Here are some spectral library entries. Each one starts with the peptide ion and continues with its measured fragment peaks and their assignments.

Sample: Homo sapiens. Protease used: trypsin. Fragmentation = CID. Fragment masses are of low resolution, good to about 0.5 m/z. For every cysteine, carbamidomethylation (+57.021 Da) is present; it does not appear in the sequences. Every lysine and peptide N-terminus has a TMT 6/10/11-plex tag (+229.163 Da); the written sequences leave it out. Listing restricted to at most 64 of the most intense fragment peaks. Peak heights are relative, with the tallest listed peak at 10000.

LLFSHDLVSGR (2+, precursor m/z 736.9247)
230.28, 1648
343.32, 3044 (b1)
456.40, 3057 (b2)
471.72, 2102
472.37, 2490
528.49, 1838 (b7²⁺)
530.50, 2844
531.39, 10000 (y5)
532.36, 2778 (y5 M+1)
574.68, 1727
575.57, 5454 (a3)
576.45, 2485
578.42, 1231
603.42, 2546 (b3)
604.46, 1359
632.56, 2717
648.41, 1198
662.70, 2468
690.43, 1855 (b4)
691.35, 1261
692.40, 1343
701.69, 1605
702.63, 2412
705.77, 2429
706.63, 2194
707.53, 1199
709.65, 1113
710.61, 1249
711.59, 1180
713.66, 1951
714.47, 2448
715.69, 2118
716.58, 1141
719.43, 3347
720.29, 1653
722.14, 2083
726.27, 1331
728.18, 5103 (precursor-H2O²⁺)
728.97, 2170
759.47, 1782
760.50, 1205
820.51, 1372
826.47, 1610
870.44, 3137 (y8)
871.43, 1752 (y8 M+1)
924.37, 1959
930.51, 1294
942.61, 9297 (b6)
943.57, 7148 (b6 M+1)
944.52, 2002
948.18, 1726
1017.56, 3931 (y9)
1018.56, 3560
1059.70, 2015
1060.67, 1827
1130.65, 4258 (y10)
1131.67, 4478
1132.65, 1344
1149.68, 1400
1150.71, 1180
1314.82, 1116
1315.78, 3298
1316.80, 2893
1317.79, 1542
Confidence: very strong, 99%

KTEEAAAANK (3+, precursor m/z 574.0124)
230.14, 3850
375.49, 974
376.36, 10000 (y1)
377.36, 3127 (y1 M+1)
409.26, 1664 (b3²⁺)
443.36, 1570
473.43, 2666
474.20, 1061
477.36, 2042
486.33, 992
487.38, 1710
490.37, 1853 (y2)
495.21, 1824
495.92, 1005
509.45, 3298 (b5²⁺)
512.40, 2654
513.37, 1421
514.34, 1252
515.36, 989
530.46, 1821
538.64, 2168
539.43, 1077
541.16, 3347
541.91, 4858
542.87, 1862
544.71, 5708 (b6²⁺)
545.36, 2490
552.09, 1439
556.31, 6851
557.40, 1249
559.57, 2419
561.39, 3792 (y3)
562.19, 1412
564.55, 3105
565.37, 4148
568.29, 2961 (precursor-H2O³⁺)
580.44, 1501 (b7²⁺)
615.77, 2854 (b8²⁺)
632.46, 2089 (y4)
633.42, 3423
634.47, 1267
672.56, 1445
673.46, 1398
674.54, 1298
675.39, 1038
688.12, 1129
703.58, 1362 (y5)
712.02, 3215
712.99, 2705
770.43, 3088
771.40, 2111
772.46, 981
773.56, 1111
774.48, 1818 (y6)
775.54, 1052 (y6 M+1)
781.68, 3828
782.67, 3789
783.62, 1707
917.61, 991
988.57, 1547
989.56, 3752
990.62, 3191
991.63, 2581
992.62, 1940
Confidence: very strong, 99%

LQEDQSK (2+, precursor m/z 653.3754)
230.28, 1151
343.33, 916 (b1)
376.39, 760 (y1)
420.35, 980
431.31, 578
434.49, 2917
438.32, 543
463.38, 847 (y2)
471.44, 750 (b2)
537.26, 883
550.44, 750
551.41, 658
553.52, 566
555.57, 560
574.42, 1252 (y3-NH3)
575.47, 941
591.39, 3804 (y3)
592.37, 557 (y3 M+1)
600.49, 1603 (b3)
601.42, 2698
618.45, 657
620.57, 628
621.60, 1185
622.39, 1921
624.36, 524
625.92, 1346
630.09, 493
631.19, 931
632.02, 4316
632.98, 998
635.29, 10000
636.49, 1848
637.44, 880
638.54, 1055
641.74, 1028
642.90, 636
644.21, 1967 (precursor-H2O²⁺)
644.98, 2336
647.25, 1179
705.32, 686
706.39, 934 (y4)
714.47, 508
715.41, 4541 (b4)
716.39, 1179 (b4 M+1)
751.54, 664
790.35, 580
818.52, 765 (y5-NH3)
835.49, 811 (y5)
860.68, 528
867.49, 2708
868.51, 2028
869.47, 714
946.51, 1389 (y6-NH3)
948.47, 1583
963.62, 1038 (y6)
1076.60, 793
1077.72, 720
1133.52, 515
1147.62, 896
1148.62, 2529
1149.67, 2627
1150.71, 2156
1151.68, 2047
1152.55, 1209
Confidence: very strong, 99%